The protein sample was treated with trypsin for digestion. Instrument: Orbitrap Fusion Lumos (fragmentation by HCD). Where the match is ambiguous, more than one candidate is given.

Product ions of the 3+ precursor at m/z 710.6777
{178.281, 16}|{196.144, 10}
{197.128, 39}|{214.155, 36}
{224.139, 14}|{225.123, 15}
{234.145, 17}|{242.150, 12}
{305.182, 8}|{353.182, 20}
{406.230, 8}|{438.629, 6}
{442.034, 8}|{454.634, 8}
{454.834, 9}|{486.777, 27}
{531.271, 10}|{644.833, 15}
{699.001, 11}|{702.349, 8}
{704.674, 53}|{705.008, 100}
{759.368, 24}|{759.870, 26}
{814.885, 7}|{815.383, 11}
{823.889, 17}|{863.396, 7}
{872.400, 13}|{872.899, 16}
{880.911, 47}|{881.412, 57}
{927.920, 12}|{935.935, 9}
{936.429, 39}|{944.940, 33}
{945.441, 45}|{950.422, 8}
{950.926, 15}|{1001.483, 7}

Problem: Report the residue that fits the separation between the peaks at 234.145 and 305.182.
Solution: The separation is 71.037, consistent with alanine (A) at residue mass 71.037.

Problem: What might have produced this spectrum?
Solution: QLQNENDNLRQQNETASK - 99%

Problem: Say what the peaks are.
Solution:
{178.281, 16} [?]|{196.144, 10} [?]
{197.128, 39} [?]|{214.155, 36} [a2]
{224.139, 14} [b2-H2O]|{225.123, 15} [b2-NH3]
{234.145, 17} [y2]|{242.150, 12} [b2]
{305.182, 8} [y3]|{353.182, 20} [b3-NH3]
{406.230, 8} [y4]|{438.629, 6} [?]
{442.034, 8} [?]|{454.634, 8} [?]
{454.834, 9} [?]|{486.777, 27} [?]
{531.271, 10} [y9++]|{644.833, 15} [y11++]
{699.001, 11} [?]|{702.349, 8} [y12++]
{704.674, 53} [prec-H2O+++]|{705.008, 100} [prec-NH3+++]
{759.368, 24} [y13++]|{759.870, 26} [y13++ isotope]
{814.885, 7} [y14-H2O++]|{815.383, 11} [y14-NH3++]
{823.889, 17} [y14++]|{863.396, 7} [?]
{872.400, 13} [y15-NH3++]|{872.899, 16} [y15-NH3++ isotope]
{880.911, 47} [y15++]|{881.412, 57} [y15++ isotope]
{927.920, 12} [?]|{935.935, 9} [y16-H2O++]
{936.429, 39} [y16-NH3++]|{944.940, 33} [y16++]
{945.441, 45} [y16++ isotope]|{950.422, 8} [?]
{950.926, 15} [?]|{1001.483, 7} [y17++]

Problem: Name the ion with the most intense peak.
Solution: The ion prec-NH3+++ gives the peak at m/z 705.008; it corresponds to the whole peptide after loss of ammonia.

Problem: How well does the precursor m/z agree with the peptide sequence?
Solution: Theoretical m/z = 710.6772, thus error = +0.7 ppm.

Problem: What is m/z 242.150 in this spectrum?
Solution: The peak at m/z 242.150 comes from b2, that is, the first 2 residues (QL), charge 1+.

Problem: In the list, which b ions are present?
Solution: b2.